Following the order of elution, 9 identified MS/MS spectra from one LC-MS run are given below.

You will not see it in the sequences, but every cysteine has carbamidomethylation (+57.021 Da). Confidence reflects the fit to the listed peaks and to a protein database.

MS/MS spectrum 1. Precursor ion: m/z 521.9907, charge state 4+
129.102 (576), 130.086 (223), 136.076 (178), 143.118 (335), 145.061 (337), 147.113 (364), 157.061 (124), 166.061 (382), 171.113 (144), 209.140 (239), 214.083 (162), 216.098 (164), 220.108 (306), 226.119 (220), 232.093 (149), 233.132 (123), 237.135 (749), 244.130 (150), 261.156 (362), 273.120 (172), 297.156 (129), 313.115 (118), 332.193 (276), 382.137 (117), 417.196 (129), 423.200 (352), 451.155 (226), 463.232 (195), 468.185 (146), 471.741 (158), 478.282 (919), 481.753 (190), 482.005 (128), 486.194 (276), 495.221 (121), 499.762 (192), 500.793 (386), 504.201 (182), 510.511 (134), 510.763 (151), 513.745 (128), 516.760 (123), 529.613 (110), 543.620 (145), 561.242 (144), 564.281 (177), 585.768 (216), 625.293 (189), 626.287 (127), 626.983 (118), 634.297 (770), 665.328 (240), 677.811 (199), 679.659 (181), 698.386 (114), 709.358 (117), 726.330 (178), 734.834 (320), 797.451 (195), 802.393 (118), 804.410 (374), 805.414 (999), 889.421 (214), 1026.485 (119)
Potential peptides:
#1 SGSSQGLGGSPGSHSHTTMANK | 99%
Annotation: 634.297 y12^2 | 129.102 y1-H2O | 147.113 y1 | 261.156 y2 | 423.200 y12^3 | 145.061 b2 | 734.834 y15^2 | 332.193 y3 | 486.194 b6-H2O | 665.328 y6 | 130.086 y1-NH3 | 585.768 y11^2 | 889.421 y8 | 677.811 y13^2 | 463.232 y4 | 625.293 y12-H2O^2 | 504.201 b6 | 564.281 y5 | 273.120 int. SQG | 214.083 b3-H2O | 244.130 y2-NH3 | 232.093 b3 | 513.745 y9^2 | 1026.485 y9 | 802.393 y7

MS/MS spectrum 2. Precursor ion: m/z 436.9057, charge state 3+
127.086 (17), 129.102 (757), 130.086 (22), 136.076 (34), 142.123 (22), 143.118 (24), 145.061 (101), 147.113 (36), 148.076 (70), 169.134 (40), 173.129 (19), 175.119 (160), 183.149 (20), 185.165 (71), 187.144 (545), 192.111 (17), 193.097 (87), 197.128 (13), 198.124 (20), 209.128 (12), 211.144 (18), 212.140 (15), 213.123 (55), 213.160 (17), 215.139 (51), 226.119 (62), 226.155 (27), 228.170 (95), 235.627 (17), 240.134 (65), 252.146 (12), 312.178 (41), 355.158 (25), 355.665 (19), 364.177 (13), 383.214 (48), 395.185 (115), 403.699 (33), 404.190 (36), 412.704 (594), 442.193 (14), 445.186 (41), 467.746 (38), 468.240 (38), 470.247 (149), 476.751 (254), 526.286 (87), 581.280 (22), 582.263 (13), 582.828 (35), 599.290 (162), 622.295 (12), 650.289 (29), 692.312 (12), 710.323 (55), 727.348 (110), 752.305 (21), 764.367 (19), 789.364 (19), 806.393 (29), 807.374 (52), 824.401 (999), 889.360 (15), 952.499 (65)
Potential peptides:
#1 (carb)-TIVKPQESAHR | 99%
Annotation: 824.401 y7 | 412.704 y7^2 | 476.751 y8^2 | 599.290 y5 | 175.119 y1 | 470.247 y4 | 727.348 y6 | 145.061 b1 | 228.170 int. VK | 526.286 y9^2 | 185.165 int. IV-CO | 240.134 b2-H2O | 952.499 y8 | 226.119 int. PQ | 710.323 y6-NH3 | 807.374 y7-NH3 | 383.214 y3 | 312.178 y2 | 468.240 y8-NH3^2 | 467.746 y8-H2O^2 | 404.190 y7-NH3^2 | 582.828 y10^2 | 403.699 y7-H2O^2 | 650.289 int. PQESAH | 806.393 y7-H2O | 226.155 int. KP | 355.158 int. PQE | 581.280 y5-H2O | 198.124 int. PQ-CO | 355.665 y6-NH3^2 | 192.111 y3^2 | 235.627 y4^2 | 213.160 int. IV | 442.193 int. PQES | 582.263 y5-NH3 | 364.177 y6^2

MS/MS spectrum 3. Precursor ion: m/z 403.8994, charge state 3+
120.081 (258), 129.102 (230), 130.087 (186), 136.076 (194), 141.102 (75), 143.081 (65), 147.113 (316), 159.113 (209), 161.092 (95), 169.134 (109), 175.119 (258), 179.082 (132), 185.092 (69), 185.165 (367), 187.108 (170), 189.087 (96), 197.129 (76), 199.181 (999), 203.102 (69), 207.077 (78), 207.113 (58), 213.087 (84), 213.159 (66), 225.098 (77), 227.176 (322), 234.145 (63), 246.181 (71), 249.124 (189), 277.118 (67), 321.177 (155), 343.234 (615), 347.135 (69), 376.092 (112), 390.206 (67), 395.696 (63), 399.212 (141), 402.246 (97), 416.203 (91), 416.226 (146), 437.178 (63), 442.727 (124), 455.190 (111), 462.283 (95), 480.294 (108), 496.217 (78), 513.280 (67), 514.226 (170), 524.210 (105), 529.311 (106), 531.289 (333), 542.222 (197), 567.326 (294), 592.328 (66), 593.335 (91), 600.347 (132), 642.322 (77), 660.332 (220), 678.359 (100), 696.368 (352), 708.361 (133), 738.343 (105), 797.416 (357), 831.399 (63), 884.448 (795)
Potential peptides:
#1 LLVSTESHPVK | 99%
Annotation: 199.181 a2 | 884.448 y8 | 343.234 y3 | 185.165 int. LV-CO | 797.416 y7 | 696.368 y6 | 227.176 b2 | 147.113 y1 | 567.326 y5 | 129.102 y1-H2O | 159.113 int. VS-CO | 130.087 y1-NH3 | 187.108 int. VS | 399.212 y7^2 | 442.727 y8^2 | 455.190 int. TESH | 169.134 int. PV-CO | 480.294 y4 | 678.359 y6-H2O | 189.087 int. ST | 161.092 int. ST-CO | 462.283 y4-H2O | 225.098 int. SH | 197.129 int. PV | 246.181 y2 | 390.206 y7-H2O^2 | 213.159 int. LV

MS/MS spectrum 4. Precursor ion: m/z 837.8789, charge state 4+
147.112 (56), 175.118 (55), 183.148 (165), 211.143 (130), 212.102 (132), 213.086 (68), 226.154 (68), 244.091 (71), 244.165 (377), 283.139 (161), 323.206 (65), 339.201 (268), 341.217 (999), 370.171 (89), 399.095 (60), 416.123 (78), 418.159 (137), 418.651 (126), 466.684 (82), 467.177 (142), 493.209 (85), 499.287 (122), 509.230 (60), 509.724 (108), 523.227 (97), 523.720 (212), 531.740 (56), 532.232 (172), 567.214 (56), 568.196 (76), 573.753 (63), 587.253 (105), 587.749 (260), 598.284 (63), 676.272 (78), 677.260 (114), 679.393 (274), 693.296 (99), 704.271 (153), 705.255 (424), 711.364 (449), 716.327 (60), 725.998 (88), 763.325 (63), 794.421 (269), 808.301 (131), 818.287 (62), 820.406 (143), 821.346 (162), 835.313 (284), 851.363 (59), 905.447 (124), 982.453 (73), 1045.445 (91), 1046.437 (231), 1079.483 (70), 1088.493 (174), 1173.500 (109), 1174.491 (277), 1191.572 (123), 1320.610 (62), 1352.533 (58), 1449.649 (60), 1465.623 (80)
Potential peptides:
#1 (carb)-SENHGHMPLQPNASLNEEEGTQGHPDGTPPK | 90%
Annotation: 341.217 y3 | 711.364 y7 | 705.255 b6 | 244.165 y2 | 1174.491 b10 | 339.201 int. PLQ | 587.749 b10^2 | 1046.437 b9 | 523.720 b9^2 | 183.148 int. PL-CO | 283.139 int. PNA | 467.177 b8^2 | 212.102 int. PN | 211.143 int. PL | 418.651 b7^2 | 905.447 y9 | 1191.572 y12 | 499.287 y5 | 693.296 b12^2 | 370.171 int. PNAS | 982.453 y19^2 | 244.091 int. EN | 1079.483 b19^2 | 213.086 int. PD | 226.154 y2-H2O | 323.206 y3-H2O | 763.325 b14-H2O^2 | 1320.610 y13 | 818.287 b7-H2O | 1449.649 y14 | 716.327 y14-H2O^2 | 147.112 y1

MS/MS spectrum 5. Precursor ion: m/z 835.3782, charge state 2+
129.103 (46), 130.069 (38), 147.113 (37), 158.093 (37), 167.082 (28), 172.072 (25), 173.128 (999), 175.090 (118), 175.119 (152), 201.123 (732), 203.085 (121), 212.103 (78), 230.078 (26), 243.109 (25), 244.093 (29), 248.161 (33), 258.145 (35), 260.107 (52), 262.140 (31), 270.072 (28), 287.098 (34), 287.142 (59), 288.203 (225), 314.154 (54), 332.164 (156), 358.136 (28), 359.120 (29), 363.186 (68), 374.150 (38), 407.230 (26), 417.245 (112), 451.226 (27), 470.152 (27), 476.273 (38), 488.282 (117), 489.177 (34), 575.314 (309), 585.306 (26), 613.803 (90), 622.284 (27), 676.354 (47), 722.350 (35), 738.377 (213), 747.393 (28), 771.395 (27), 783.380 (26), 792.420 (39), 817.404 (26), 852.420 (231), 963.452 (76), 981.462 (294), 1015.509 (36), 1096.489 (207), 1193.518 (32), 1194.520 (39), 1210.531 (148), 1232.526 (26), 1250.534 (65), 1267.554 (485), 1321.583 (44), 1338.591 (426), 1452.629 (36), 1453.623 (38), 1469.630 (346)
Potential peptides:
#1 TVMAGNDENYSAELR | 99%
Annotation: 173.128 a2 | 201.123 b2 | 1267.554 y11 | 1338.591 y12 | 1469.630 y13 | 575.314 y5 | 981.462 y8 | 852.420 y7 | 288.203 y2 | 738.377 y6 | 1096.489 y9 | 332.164 b3 | 175.119 y1 | 1210.531 y10 | 203.085 int. MA | 175.090 int. MA-CO | 488.282 y4 | 417.245 y3 | 963.452 y8-H2O | 1250.534 y11-NH3 | 314.154 b3-H2O | 260.107 int. MAG | 374.150 int. MAGN | 158.093 y1-NH3 | 287.098 int. GND | 359.120 int. NDE | 244.093 int. EN | 358.136 int. AGND | 230.078 int. ND | 172.072 int. GN | 243.109 int. AGN

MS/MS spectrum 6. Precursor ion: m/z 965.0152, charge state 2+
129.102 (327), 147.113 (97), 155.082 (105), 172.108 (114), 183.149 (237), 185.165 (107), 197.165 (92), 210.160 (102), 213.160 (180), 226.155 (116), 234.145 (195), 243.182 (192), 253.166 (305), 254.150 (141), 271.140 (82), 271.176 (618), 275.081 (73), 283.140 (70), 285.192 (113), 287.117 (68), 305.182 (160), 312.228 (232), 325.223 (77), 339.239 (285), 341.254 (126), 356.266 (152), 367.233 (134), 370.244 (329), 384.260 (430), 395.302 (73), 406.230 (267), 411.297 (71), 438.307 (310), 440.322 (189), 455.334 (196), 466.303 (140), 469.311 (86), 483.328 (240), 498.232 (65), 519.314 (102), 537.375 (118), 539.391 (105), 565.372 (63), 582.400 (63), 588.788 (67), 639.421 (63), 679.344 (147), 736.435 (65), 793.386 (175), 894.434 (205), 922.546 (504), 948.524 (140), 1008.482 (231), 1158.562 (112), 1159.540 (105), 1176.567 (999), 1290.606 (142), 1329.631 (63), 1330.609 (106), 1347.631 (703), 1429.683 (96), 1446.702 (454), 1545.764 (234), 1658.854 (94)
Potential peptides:
#1 (carb)-KVIVVGNPANTNCLTASK | 99%
Annotation: 1176.567 y11 | 1347.631 y13 | 271.176 b2 | 1446.702 y14 | 384.260 b3 | 129.102 y1-H2O | 253.166 b2-H2O | 406.230 y4 | 483.328 b4 | 1545.764 y15 | 312.228 int. VIV | 1008.482 y9 | 894.434 y8 | 455.334 a4 | 234.145 y2 | 243.182 a2 | 213.160 int. VI | 793.386 y7 | 305.182 y3 | 356.266 a3 | 679.344 y6 | 1290.606 y12 | 254.150 b2-NH3 | 466.303 b4-NH3 | 367.233 b3-NH3 | 172.108 b1 | 1158.562 y11-H2O | 185.165 int. VI-CO | 1330.609 y13-NH3 | 1159.540 y11-NH3 | 519.314 y5 | 147.113 y1 | 1429.683 y14-NH3 | 1658.854 y16 | 271.140 int. VGN | 275.081 int. NC | 411.297 int. VIVV | 283.140 int. NPA | 588.788 y11^2 | 498.232 int. PANTN | 736.435 b7-NH3 | 1329.631 y13-H2O | 565.372 b5-NH3 | 639.421 b6 | 582.400 b5

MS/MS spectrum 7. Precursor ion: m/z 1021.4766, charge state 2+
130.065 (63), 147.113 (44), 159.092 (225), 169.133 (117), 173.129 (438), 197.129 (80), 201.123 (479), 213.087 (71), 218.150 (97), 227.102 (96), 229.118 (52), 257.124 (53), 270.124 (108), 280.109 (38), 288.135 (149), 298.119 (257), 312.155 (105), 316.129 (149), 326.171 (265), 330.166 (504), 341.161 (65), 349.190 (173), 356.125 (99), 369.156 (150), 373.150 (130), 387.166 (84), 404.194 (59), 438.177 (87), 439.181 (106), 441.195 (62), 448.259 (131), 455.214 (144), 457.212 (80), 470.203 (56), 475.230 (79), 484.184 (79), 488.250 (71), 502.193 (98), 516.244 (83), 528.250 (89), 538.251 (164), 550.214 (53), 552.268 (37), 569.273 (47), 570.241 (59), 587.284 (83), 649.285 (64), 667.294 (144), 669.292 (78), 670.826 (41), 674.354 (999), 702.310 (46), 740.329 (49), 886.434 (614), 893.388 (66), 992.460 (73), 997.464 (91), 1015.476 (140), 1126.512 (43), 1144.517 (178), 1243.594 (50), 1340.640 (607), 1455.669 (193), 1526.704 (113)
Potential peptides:
#1 TVEWADPVEEPDPEVMAK | 99%
Annotation: 674.354 y6 | 886.434 y8 | 1340.640 y12 | 330.166 b3 | 201.123 b2 | 173.129 a2 | 326.171 int. PVE | 298.119 int. EW-H2O | 159.092 imm. W | 1455.669 y13 | 1144.517 y10 | 349.190 y3 | 538.251 int. PDPEV | 369.156 int. EWA-H2O | 288.135 int. EW-CO | 316.129 int. EW | 455.214 int. PVEE | 667.294 int. PVEEPD | 1015.476 y9 | 448.259 y4 | 373.150 int. WAD | 169.133 int. PV-CO | 1526.704 y14 | 439.181 int. EPDP | 312.155 b3-H2O | 502.193 int. EWAD | 218.150 y2 | 227.102 int. EP | 997.464 y9-H2O | 528.250 int. PEVMA | 387.166 int. EWA | 516.244 b4 | 587.284 b5 | 197.129 int. PV | 457.212 int. PEVM | 669.292 int. PDPEVM | 213.087 int. DP | 488.250 a4 | 441.195 int. DPVE | 470.203 int. WADP | 229.118 int. VE | 1243.594 y11 | 569.273 b5-H2O | 702.310 b6 | 147.113 y1 | 1126.512 y10-H2O | 670.826 y12^2 | 552.268 int. PVEEP

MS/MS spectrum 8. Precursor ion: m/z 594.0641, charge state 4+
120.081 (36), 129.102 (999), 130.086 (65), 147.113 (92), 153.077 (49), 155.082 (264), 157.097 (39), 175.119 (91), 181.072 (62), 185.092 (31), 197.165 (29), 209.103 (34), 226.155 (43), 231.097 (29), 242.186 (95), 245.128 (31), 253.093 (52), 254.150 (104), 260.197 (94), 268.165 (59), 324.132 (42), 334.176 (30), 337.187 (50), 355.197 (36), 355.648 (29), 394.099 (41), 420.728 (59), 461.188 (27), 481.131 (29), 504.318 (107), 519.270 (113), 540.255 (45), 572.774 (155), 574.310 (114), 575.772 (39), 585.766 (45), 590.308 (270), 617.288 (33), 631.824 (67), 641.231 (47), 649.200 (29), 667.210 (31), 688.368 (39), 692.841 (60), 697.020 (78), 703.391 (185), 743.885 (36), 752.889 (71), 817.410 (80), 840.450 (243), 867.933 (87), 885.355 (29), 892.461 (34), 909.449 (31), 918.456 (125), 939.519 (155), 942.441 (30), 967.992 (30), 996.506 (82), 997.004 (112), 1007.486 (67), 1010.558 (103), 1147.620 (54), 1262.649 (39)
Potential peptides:
#1 (carb)-IKPGVTTEEIDHAVHLACIAR | 99%
Annotation: 129.102 a1 | 590.308 y5 | 155.082 int. PG | 840.450 y7 | 703.391 y6 | 939.519 y8 | 918.456 y16^2 | 574.310 y10^2 | 519.270 y4 | 997.004 y18^2+i | 254.150 int. PGV | 1010.558 y9 | 175.119 y1 | 867.933 y15^2 | 996.506 y18^2 | 817.410 y14^2 | 697.020 y19^3 | 752.889 y13^2 | 631.824 y11^2 | 420.728 y7^2 | 268.165 b2-NH3 | 1147.620 y10 | 253.093 int. DH | 226.155 int. KP | 324.132 int. DHA | 1262.649 y11 | 157.097 b1 | 688.368 y12^2 | 743.885 y13-H2O^2 | 355.197 int. PGVT | 209.103 int. HA | 909.449 y16-H2O^2 | 967.992 y17^2 | 231.097 int. TE | 461.188 int. TTEE

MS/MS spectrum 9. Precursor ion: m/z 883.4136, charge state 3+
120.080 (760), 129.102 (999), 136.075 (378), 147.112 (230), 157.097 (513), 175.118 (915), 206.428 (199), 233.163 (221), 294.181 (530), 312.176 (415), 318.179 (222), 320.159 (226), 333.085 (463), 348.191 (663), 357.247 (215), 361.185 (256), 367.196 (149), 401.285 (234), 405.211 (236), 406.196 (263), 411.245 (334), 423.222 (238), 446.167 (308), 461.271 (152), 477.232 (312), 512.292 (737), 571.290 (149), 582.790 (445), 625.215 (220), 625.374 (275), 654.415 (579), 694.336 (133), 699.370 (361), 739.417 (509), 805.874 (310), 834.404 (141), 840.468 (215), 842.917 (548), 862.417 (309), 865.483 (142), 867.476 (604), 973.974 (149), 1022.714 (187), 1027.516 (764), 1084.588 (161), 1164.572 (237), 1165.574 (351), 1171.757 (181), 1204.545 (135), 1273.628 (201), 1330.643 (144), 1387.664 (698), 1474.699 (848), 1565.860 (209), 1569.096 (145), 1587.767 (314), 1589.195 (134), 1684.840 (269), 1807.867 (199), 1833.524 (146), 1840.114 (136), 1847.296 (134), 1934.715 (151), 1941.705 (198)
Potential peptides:
#1 (carb)-LFGTDGTDNPLSGGDQYQNITVHR | 99%
Annotation: 129.102 a1 | 175.118 y1 | 1474.699 y13 | 120.080 imm. F | 512.292 y4 | 1387.664 y12 | 867.476 y7 | 842.917 y15^2 | 157.097 b1 | 739.417 y6 | 312.176 y2 | 136.075 imm. Y | 411.245 y3 | 1587.767 y14 | 625.374 y5 | 1684.840 y15 | 361.185 b3 | 1273.628 y10 | 571.290 y9-NH3^2 | 1330.643 y11 | 834.404 y15-NH3^2 | 694.336 y12^2
Likely co-fragmented peptide: TAFSFEDDTVPLSPLK, 2+, precursor 883.95. Ions: 147.112 y1 | 320.159 b3 | 357.247 y3 | 654.415 y6 | 1084.588 y10

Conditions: Sampled organism(s): Homo sapiens. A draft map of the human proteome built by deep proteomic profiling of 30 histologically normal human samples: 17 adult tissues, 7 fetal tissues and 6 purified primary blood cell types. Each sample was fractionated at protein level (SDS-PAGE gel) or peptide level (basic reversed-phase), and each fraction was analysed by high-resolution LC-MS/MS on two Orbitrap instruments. Conditions of this sample: clinical group: histologically normal; time: adult; material: CD4+ T cells; extract: basic reversed-phase peptide fractionation; method: basic reversed-phase fractionation, LTQ Orbitrap Elite; fraction: 24. Fragmentation was carried out by HCD.